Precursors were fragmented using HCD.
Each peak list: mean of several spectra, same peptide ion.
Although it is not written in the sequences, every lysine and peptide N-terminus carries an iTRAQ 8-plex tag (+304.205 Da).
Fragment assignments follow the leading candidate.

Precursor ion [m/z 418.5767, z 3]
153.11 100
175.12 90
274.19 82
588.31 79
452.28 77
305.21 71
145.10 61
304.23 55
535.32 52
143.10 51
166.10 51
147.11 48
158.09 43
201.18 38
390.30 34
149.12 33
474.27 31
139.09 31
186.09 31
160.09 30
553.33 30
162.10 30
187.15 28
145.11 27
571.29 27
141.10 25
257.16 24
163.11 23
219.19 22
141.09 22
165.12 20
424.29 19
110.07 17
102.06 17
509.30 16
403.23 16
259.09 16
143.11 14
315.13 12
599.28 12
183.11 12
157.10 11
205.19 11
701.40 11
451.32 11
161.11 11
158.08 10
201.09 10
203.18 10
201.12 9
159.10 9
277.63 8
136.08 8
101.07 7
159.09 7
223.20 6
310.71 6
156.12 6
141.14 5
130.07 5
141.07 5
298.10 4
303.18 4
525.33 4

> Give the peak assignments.
y1 +R at 175.12, y2 +V at 274.19, y3 +E at 403.23, y4 +A at 474.27, y5 +N at 588.31, y6 +I at 701.40, b1 +F at 452.28, b2 +T at 553.33, y1-NH3 at 158.09, y2-NH3 at 257.16, y5-NH3 at 571.29, b2-H2O at 535.32, a1 at 424.29, a2 at 525.33, int. NAE at 315.13, imm. E at 102.06, intact tag at 305.21

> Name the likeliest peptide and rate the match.
FTINAEVR (0.99)

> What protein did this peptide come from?
Large ribosomal subunit protein bL25 (rplY, P68919), residues 2 to 9.

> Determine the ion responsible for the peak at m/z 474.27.
m/z 474.27 corresponds to y4, i.e. the last 4 residues (AEVR), charge 1+.